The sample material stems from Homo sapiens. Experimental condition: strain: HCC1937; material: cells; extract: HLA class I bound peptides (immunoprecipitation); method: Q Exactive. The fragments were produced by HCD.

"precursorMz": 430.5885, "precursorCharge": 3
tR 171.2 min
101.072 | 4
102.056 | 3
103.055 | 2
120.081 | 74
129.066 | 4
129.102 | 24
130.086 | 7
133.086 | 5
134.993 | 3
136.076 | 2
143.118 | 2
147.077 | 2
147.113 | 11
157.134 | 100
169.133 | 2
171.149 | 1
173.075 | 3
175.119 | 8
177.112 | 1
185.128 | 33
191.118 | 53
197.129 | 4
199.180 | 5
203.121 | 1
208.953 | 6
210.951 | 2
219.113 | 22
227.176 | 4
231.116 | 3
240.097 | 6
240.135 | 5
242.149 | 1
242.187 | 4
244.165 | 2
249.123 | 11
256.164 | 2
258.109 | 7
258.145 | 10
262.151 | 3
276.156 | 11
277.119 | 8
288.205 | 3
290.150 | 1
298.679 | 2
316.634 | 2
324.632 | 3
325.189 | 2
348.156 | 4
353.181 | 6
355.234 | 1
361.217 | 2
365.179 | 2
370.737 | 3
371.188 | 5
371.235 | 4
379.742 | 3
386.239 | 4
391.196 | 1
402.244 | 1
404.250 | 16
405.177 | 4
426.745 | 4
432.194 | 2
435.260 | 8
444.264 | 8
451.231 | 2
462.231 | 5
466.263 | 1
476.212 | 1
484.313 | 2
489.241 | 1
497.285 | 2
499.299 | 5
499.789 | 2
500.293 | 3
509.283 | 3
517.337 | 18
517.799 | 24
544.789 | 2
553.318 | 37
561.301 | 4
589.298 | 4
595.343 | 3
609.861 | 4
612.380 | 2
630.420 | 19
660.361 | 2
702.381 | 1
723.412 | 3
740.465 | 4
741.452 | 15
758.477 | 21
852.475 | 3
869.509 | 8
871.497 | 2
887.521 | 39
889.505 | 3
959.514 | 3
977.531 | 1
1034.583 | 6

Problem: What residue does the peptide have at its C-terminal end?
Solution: Lysine (K).

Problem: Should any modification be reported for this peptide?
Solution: No, nothing to report.

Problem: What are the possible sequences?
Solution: {"ALAFEQLLKEK": "99%"}

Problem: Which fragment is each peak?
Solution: 157.134 a2, 120.081 Imm-F, 191.118 int AF-CO, 887.521 y7, 553.318 y9²⁺, 185.128 b2, 129.102 y1-H2O, 517.799 y8²⁺, 219.113 int AF, 758.477 y6, 630.420 y5, 517.337 y4, 404.250 y3, 741.452 y6-NH3, 147.113 y1, 276.156 y2, 249.123 int FE-CO, 258.145 y2-H2O, 869.509 y7-H2O, 435.260 y7-H2O²⁺, 277.119 int FE, 444.264 y7²⁺, 258.109 int EQ, 130.086 y1-NH3, 240.097 int EQ-H2O, 1034.583 y8, 199.180 int LL-CO, 405.177 int FEQ, 242.187 int LK, 101.072 Imm-Q, 740.465 y6-H2O, 227.176 int LL, 386.239 y3-H2O, 348.156 int AFE, 609.861 y10²⁺, 102.056 Imm-E, 370.737 y6-H2O²⁺, 379.742 y6²⁺, 509.283 y8-NH3²⁺, 484.313 int LLKE, 256.164 b3, 476.212 int AFEQ, 242.149 int QL, 355.234 int QLL